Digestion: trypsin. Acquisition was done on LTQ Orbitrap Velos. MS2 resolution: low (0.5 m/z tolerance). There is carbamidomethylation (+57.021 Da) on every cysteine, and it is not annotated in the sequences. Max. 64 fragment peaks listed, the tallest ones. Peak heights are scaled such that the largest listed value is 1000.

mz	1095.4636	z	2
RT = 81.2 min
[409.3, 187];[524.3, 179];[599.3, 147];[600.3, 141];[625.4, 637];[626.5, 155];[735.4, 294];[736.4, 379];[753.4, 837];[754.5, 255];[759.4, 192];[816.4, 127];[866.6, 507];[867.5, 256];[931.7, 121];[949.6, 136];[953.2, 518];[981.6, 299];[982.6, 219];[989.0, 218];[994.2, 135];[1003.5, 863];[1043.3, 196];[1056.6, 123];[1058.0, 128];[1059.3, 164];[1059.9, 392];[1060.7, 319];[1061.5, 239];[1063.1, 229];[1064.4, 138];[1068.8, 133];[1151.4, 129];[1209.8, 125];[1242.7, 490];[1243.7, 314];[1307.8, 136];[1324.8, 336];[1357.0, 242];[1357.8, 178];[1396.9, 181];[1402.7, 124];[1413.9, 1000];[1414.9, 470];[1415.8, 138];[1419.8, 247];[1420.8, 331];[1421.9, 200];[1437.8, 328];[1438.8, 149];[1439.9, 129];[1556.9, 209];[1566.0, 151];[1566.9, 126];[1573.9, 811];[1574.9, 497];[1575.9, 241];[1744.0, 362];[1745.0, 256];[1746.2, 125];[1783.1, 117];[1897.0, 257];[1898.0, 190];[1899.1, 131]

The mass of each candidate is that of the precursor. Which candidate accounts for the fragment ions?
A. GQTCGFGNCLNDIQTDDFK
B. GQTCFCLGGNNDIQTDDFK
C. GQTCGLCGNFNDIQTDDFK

The answer is GQTCGLCGNFNDIQTDDFK, option C. The b and y ion matches total 13 for A, 14 for B and 16 for C.

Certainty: 99%
Interpreted peaks: y3 at 409.3, y4 at 524.3, b6-H2O at 599.3, y5 at 625.4, y5 iso1 at 626.5, y6 at 753.4, y6 iso1 at 754.5, b7-H2O at 759.4, b8-H2O at 816.4, y7 at 866.6, y7 iso1 at 867.5, b9-NH3 at 931.7, y8 at 981.6, y8 iso1 at 982.6, b11 at 1209.8, y10 at 1242.7, y10 iso1 at 1243.7, b12-NH3 at 1307.8, b12 at 1324.8, y11 at 1357.0, y11 iso1 at 1357.8, y12 at 1413.9, y12 iso1 at 1414.9, b13-H2O at 1419.8, b13 at 1437.8, b13 iso1 at 1438.8, y13-NH3 at 1556.9, b14 at 1566.0, b14 iso1 at 1566.9, y13 at 1573.9, y13 iso1 at 1574.9, y15 at 1744.0, y15 iso1 at 1745.0, b17 at 1897.0, b17 iso1 at 1898.0